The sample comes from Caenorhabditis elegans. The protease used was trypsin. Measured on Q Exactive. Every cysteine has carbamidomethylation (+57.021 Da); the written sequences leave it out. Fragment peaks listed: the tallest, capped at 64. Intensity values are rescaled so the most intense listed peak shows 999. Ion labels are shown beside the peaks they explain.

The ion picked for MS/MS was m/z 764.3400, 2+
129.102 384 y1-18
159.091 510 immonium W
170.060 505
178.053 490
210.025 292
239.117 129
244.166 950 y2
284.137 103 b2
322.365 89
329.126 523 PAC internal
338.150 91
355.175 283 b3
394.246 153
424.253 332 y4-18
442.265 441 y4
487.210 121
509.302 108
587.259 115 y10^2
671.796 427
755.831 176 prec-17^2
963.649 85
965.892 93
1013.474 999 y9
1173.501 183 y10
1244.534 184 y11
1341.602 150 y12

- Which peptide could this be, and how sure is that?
  #1 WPACPEDTEPTPK (99%)